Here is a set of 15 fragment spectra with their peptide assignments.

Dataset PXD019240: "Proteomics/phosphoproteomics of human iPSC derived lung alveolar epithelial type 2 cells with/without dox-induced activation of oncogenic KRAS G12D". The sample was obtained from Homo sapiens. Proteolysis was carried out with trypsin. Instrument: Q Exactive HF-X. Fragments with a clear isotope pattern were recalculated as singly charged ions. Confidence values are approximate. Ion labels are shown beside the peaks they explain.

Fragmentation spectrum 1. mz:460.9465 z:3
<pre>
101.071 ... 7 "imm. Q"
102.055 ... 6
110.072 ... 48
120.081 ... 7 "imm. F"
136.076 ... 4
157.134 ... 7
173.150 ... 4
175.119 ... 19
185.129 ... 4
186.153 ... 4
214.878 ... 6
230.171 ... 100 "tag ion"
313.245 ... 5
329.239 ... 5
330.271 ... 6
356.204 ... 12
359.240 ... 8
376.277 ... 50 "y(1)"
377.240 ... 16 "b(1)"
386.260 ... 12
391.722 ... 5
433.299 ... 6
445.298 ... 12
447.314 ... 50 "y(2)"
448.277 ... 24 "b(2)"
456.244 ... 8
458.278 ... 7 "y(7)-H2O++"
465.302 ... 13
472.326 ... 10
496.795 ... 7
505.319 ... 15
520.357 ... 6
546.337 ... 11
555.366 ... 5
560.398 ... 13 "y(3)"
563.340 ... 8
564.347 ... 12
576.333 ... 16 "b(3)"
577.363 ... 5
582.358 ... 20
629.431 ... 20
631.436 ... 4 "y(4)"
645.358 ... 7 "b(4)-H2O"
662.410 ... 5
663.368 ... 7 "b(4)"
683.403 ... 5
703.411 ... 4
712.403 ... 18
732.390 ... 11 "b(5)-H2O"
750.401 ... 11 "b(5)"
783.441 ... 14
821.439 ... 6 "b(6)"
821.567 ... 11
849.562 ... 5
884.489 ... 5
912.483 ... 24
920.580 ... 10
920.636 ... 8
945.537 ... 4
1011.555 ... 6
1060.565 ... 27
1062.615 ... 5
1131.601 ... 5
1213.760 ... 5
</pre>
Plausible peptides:
* [TMT6plex]-FAQSSALAK[TMT6plex] (0.99)
Calculated mass: 1379.8178 Da; Bonds covered: 8 of 8; Species: Homo sapiens

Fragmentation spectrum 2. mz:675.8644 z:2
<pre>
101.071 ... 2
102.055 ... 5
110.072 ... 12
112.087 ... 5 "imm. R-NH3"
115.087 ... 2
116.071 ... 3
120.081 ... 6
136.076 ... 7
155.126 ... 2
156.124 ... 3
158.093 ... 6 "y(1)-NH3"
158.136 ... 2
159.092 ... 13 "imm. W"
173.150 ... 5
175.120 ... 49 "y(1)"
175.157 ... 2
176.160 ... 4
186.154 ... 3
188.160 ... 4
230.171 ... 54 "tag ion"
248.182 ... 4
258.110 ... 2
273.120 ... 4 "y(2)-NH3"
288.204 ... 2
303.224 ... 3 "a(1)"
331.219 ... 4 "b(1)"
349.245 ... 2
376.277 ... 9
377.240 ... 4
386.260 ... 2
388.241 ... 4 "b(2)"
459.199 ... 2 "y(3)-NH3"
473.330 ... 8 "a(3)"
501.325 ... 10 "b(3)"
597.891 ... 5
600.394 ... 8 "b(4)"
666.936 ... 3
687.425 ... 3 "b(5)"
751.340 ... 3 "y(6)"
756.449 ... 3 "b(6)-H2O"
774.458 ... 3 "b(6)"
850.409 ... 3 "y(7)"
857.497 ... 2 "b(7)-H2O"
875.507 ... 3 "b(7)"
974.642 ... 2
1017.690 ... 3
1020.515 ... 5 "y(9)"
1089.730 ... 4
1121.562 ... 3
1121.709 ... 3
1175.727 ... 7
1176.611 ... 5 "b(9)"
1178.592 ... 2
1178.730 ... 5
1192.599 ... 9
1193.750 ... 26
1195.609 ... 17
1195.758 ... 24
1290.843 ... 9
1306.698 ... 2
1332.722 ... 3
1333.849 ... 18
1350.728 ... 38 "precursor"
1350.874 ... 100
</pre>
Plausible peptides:
* [TMT6plex]-TGLVSSTWDR (0.99)
Calculated mass: 1349.7142 Da; Bonds covered: 8 of 9; Species: Homo sapiens

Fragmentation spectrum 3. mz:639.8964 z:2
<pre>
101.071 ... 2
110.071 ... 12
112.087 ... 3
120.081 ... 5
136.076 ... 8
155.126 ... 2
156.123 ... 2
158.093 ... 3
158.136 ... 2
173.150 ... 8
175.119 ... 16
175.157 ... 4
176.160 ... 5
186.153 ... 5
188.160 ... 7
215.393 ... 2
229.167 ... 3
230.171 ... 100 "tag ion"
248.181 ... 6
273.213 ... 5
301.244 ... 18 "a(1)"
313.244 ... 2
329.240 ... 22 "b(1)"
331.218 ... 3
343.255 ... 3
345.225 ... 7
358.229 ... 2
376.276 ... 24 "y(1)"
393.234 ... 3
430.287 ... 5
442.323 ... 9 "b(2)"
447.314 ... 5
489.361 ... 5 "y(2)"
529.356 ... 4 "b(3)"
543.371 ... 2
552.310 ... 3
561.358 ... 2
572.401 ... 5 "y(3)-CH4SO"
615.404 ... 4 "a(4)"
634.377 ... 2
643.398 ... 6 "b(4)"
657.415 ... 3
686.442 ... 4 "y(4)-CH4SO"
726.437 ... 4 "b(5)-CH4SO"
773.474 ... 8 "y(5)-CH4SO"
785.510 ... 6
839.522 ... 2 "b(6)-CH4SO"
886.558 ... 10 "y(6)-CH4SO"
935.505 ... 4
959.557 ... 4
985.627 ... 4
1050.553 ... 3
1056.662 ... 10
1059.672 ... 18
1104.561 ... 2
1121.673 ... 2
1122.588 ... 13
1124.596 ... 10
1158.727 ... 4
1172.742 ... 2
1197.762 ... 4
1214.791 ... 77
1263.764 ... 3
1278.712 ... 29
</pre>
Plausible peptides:
* [TMT6plex]-VLSNM[Oxidation]IK[TMT6plex] (0.98)
Calculated mass: 1277.7783 Da; Bonds covered: 6 of 6; Species: Homo sapiens

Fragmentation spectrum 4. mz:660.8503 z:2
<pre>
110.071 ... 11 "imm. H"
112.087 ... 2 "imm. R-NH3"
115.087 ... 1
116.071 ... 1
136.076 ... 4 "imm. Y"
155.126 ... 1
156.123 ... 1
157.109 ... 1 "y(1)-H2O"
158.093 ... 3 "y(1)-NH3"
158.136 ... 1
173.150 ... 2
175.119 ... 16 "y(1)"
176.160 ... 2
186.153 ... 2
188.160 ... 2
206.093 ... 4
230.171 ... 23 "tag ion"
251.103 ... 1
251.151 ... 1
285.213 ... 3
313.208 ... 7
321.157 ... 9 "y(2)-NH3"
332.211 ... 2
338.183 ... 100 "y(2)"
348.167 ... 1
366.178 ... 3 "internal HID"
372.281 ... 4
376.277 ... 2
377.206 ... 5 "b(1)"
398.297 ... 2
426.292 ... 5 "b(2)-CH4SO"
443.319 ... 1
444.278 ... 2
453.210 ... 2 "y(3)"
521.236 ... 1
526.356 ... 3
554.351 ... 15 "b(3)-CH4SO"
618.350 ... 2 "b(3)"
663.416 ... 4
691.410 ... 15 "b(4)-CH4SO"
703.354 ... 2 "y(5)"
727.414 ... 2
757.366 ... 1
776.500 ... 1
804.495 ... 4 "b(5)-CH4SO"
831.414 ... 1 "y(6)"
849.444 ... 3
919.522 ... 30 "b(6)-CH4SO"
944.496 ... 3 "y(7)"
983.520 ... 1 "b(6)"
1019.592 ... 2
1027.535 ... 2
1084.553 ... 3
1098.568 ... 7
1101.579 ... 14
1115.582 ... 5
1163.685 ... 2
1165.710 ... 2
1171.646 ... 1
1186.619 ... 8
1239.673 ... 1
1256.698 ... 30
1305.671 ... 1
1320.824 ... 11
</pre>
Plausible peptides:
* [TMT6plex]-M[Oxidation]LQHIDYR (0.99)
Calculated mass: 1319.6859 Da; Bonds covered: 6 of 7

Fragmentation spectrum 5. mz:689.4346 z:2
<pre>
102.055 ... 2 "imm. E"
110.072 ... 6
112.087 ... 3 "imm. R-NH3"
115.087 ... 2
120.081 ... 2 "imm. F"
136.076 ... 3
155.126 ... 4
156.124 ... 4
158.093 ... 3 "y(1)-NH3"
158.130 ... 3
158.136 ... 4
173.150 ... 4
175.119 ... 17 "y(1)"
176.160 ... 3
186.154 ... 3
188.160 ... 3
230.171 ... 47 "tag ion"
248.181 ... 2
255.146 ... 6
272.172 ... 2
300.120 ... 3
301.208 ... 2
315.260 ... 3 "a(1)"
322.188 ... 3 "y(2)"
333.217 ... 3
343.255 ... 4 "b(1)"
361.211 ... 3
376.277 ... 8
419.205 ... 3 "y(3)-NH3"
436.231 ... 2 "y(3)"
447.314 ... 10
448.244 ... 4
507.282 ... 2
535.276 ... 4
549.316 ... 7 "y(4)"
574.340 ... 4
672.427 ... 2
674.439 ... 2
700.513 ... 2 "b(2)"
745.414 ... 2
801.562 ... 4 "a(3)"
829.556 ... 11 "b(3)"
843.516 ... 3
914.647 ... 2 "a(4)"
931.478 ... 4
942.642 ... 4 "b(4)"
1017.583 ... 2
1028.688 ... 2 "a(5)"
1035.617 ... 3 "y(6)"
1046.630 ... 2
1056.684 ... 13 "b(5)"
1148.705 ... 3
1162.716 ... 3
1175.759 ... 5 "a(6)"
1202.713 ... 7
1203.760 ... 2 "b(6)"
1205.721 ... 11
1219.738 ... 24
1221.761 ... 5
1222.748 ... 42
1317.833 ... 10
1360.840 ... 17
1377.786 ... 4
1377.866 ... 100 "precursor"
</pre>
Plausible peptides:
* [TMT6plex]-LK[TMT6plex]EINFR (0.99)
Calculated mass: 1376.8546 Da; Bonds covered: 6 of 6; Species: Homo sapiens

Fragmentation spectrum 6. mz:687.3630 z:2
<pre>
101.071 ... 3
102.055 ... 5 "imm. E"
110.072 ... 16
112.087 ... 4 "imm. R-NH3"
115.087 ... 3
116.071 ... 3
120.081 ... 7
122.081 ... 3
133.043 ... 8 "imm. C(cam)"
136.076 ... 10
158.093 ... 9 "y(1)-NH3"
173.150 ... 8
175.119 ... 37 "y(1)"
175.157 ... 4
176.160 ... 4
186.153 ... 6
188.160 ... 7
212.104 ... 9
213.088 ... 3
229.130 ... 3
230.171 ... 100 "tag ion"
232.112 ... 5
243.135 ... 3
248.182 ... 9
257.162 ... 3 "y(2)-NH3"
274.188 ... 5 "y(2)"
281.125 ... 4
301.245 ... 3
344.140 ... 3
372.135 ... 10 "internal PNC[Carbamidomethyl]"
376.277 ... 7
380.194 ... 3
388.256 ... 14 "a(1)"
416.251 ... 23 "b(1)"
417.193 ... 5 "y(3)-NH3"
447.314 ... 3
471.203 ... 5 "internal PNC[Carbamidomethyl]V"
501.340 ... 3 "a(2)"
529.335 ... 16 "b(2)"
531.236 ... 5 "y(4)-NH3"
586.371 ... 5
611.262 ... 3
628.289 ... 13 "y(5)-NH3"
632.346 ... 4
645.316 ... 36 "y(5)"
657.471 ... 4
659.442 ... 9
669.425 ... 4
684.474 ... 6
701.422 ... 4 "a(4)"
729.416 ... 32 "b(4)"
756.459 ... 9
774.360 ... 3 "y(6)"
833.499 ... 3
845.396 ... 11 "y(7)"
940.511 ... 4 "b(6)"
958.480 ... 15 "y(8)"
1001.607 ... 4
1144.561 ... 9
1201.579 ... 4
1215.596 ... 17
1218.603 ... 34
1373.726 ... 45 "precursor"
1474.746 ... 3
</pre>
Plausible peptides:
* [TMT6plex]-WLAEPNC[Carbamidomethyl]VR (0.99)
Calculated mass: 1372.7124 Da; Bonds covered: 7 of 8; Species: Homo sapiens

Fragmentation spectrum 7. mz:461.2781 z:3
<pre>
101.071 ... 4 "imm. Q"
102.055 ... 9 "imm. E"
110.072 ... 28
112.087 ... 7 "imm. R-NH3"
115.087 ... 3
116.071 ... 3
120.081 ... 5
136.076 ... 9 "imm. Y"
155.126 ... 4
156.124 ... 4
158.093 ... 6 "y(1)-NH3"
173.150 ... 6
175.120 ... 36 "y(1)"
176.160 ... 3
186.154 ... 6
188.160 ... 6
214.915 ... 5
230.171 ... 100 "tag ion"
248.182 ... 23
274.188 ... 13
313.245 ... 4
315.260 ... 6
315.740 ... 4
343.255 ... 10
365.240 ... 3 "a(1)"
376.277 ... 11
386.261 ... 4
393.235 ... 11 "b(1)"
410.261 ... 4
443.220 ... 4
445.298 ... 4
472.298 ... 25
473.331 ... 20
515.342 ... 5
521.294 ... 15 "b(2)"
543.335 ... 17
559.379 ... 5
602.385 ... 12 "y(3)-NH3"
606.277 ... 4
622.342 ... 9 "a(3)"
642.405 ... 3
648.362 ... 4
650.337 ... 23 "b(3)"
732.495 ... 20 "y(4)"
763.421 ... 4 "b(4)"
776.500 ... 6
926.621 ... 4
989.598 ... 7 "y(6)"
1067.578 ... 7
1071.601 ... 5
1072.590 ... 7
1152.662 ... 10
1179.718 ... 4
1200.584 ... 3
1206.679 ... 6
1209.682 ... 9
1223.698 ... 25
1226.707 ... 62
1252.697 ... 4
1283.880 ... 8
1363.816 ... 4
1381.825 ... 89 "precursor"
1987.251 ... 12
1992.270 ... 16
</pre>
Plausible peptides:
* [TMT6plex]-YQEISK[TMT6plex]R (0.98)
Calculated mass: 1380.8131 Da; Bonds covered: 5 of 6; Species: Homo sapiens

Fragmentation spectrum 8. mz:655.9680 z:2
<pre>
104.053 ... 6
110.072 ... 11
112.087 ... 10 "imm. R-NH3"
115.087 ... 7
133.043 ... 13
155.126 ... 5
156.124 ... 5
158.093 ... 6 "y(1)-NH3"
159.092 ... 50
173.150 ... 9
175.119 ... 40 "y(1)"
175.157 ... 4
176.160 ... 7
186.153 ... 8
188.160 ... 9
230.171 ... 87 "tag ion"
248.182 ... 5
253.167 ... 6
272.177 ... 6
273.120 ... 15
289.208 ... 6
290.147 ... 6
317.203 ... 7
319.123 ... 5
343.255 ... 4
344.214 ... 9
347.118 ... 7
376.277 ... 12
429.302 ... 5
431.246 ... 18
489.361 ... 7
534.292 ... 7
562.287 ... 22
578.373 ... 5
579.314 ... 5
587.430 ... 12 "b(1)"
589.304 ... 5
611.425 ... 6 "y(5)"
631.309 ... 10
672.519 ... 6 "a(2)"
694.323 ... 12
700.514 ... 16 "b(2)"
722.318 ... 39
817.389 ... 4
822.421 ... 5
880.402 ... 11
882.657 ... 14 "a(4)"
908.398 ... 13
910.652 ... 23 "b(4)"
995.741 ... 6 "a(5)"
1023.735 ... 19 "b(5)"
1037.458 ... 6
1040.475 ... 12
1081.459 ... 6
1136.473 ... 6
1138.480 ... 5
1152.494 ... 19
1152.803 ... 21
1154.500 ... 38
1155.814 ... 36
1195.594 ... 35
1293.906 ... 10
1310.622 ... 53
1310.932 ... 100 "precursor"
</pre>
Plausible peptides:
* [TMT6plex]-K[TMT6plex]IPIIIR (0.90)
Calculated mass: 1309.9215 Da; Bonds covered: 5 of 6; Species: Homo sapiens

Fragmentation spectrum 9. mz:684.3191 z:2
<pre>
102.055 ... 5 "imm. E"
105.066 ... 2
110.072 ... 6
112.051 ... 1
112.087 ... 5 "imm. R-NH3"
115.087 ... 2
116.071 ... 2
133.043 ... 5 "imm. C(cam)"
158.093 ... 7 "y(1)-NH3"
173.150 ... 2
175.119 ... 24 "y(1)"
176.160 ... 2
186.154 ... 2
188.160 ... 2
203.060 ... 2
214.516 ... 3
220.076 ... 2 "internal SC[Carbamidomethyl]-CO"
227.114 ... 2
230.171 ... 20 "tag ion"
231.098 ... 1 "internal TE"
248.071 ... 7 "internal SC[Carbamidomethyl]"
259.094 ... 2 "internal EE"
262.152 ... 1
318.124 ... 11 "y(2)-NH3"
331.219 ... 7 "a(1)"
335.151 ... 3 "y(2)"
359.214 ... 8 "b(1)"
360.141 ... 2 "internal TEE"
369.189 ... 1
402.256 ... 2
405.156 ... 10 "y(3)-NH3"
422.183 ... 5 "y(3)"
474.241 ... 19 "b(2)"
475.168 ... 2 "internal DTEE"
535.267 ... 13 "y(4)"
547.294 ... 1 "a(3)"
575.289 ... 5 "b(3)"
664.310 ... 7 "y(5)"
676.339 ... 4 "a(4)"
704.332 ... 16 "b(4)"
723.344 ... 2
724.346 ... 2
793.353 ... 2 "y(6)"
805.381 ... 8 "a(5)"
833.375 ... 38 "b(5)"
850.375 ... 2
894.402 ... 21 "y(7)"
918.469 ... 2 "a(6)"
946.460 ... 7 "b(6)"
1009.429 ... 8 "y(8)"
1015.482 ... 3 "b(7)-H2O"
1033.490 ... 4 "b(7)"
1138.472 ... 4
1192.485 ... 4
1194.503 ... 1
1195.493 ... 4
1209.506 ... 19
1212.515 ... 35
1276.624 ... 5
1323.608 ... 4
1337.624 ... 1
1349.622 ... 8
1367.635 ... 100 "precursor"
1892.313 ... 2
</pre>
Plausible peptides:
* [TMT6plex]-EDTEEISC[Carbamidomethyl]R (0.99)
Calculated mass: 1366.6237 Da; Bonds covered: 8 of 8; Species: Homo sapiens

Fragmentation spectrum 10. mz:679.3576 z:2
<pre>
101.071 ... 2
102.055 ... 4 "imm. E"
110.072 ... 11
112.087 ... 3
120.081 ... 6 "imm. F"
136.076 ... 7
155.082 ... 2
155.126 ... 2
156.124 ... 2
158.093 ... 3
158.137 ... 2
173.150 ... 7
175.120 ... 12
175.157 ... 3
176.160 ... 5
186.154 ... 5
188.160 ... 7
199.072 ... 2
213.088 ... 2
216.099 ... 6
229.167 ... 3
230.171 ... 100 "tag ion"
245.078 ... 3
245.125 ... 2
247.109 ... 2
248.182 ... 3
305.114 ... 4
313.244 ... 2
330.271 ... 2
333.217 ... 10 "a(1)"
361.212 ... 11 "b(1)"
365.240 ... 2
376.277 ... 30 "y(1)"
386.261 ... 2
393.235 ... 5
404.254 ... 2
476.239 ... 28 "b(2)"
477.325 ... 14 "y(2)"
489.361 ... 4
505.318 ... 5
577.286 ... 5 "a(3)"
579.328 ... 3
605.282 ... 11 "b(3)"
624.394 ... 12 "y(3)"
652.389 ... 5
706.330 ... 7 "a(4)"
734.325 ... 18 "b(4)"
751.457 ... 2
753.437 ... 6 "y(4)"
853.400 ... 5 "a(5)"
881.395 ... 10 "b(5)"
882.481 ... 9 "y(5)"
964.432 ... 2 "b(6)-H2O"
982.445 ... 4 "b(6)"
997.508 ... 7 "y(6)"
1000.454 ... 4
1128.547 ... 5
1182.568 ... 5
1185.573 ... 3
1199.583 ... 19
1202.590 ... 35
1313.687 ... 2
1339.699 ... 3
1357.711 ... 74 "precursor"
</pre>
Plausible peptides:
* [TMT6plex]-MDEEFTK[TMT6plex] (0.99)
Calculated mass: 1356.7001 Da; Bonds covered: 6 of 6

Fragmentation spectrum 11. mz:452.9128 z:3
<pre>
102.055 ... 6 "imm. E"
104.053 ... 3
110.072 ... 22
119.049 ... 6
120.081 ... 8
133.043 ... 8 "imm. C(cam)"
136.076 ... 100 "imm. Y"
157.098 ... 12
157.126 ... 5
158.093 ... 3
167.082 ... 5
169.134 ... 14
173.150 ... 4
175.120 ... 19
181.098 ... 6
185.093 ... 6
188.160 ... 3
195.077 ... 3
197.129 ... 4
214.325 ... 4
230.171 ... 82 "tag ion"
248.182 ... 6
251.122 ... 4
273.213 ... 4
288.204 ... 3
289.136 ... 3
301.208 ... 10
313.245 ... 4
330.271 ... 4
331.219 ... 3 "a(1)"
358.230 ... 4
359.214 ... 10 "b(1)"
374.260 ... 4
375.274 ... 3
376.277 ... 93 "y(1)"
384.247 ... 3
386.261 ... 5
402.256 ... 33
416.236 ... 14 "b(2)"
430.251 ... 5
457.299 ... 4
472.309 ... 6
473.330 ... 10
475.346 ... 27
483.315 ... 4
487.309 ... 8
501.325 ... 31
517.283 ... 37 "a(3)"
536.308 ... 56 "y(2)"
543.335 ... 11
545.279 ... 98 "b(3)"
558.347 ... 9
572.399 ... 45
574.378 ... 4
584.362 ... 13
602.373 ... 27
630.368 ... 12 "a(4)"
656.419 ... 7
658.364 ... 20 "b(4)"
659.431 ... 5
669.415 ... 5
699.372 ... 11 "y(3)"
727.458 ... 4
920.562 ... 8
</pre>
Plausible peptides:
* [TMT6plex]-EGEIYC[Carbamidomethyl]K[TMT6plex] (0.99)
Calculated mass: 1355.7161 Da; Bonds covered: 6 of 6; Species: Homo sapiens

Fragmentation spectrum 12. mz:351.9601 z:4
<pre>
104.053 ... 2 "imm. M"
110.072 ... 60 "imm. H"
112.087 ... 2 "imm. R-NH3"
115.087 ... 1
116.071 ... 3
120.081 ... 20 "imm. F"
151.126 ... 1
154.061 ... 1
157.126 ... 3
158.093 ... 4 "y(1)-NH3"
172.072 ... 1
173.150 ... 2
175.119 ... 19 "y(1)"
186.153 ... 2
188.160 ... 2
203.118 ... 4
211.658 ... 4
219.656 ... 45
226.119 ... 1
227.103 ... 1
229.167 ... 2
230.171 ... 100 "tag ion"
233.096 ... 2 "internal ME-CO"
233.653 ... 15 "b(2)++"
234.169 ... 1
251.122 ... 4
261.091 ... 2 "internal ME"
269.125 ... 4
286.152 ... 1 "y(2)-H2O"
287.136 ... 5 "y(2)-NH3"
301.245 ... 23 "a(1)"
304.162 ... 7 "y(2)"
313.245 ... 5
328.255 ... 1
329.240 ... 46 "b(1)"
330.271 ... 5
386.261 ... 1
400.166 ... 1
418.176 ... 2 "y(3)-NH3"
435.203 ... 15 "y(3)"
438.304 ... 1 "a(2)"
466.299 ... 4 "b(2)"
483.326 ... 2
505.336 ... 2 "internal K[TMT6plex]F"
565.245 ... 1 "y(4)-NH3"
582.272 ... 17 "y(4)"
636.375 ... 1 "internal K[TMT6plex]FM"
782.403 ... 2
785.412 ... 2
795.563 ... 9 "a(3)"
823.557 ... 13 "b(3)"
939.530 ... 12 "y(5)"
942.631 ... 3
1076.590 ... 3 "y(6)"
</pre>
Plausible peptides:
* [TMT6plex]-VHK[TMT6plex]FMER (0.99)
Calculated mass: 1403.8113 Da; Bonds covered: 6 of 6; Species: Homo sapiens

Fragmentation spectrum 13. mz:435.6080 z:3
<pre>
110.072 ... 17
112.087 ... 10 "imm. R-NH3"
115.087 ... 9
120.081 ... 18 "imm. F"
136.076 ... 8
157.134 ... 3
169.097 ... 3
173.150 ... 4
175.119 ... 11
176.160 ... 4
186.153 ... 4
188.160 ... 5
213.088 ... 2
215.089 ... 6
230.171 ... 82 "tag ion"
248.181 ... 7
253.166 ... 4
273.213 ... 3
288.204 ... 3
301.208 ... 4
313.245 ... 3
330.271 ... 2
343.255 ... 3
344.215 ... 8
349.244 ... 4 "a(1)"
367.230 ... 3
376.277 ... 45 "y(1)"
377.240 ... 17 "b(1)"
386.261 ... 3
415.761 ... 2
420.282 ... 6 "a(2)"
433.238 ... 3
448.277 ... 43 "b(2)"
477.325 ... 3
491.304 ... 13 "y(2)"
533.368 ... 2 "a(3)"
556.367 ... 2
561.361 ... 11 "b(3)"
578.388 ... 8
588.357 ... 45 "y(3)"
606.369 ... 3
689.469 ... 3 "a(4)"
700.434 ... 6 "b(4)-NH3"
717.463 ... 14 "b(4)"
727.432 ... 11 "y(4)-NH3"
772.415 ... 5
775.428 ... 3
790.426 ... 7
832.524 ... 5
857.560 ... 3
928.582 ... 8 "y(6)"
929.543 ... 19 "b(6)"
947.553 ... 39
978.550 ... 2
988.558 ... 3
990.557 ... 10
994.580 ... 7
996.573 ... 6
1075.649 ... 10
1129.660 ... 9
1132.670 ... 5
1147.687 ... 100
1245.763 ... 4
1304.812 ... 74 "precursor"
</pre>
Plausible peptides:
* [TMT6plex]-FAIRPDK[TMT6plex] (0.99)
Calculated mass: 1303.8018 Da; Bonds covered: 6 of 6; Species: Homo sapiens

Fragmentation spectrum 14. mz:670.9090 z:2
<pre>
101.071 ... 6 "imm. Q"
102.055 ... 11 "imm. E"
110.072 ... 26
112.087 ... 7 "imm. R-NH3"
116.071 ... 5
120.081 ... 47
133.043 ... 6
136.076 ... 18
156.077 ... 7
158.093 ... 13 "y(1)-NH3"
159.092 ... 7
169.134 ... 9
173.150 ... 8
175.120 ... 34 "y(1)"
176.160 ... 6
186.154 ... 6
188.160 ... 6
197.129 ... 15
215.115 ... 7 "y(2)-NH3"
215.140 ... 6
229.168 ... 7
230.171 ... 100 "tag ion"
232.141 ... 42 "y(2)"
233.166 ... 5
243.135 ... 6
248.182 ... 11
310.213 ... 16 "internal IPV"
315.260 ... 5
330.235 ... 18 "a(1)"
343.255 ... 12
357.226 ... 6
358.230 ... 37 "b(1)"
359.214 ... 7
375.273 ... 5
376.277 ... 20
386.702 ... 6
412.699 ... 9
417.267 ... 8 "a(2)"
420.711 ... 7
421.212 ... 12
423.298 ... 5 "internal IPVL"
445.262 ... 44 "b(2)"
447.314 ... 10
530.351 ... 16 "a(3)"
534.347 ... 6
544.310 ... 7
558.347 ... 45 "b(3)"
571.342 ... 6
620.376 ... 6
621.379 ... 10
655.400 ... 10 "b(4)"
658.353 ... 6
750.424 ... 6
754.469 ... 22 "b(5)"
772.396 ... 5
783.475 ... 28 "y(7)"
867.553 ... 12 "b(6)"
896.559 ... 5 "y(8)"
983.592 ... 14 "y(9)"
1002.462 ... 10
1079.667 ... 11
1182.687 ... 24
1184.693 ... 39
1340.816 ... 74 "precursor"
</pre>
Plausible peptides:
* [TMT6plex]-QSIPVLLEGR (0.99)
Calculated mass: 1339.8026 Da; Bonds covered: 8 of 9; Species: Homo sapiens

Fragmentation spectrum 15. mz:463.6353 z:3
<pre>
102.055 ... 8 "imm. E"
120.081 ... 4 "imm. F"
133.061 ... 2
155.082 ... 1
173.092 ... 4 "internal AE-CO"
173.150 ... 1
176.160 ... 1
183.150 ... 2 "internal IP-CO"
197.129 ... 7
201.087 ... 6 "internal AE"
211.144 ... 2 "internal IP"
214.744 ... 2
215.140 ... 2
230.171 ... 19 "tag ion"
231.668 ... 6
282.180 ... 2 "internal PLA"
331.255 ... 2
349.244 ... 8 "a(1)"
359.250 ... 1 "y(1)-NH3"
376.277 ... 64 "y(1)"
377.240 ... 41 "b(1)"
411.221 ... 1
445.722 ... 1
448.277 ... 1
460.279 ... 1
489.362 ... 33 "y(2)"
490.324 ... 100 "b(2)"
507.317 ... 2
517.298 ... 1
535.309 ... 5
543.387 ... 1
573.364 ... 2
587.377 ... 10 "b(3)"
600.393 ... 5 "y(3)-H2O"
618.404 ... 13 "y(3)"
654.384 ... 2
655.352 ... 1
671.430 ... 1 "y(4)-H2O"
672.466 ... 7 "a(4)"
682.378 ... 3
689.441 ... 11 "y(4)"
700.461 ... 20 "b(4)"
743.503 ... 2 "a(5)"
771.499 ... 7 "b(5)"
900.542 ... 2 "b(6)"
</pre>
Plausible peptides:
* [TMT6plex]-FIPLAELK[TMT6plex] (0.99)
Calculated mass: 1387.8845 Da; Bonds covered: 7 of 7; Species: Homo sapiens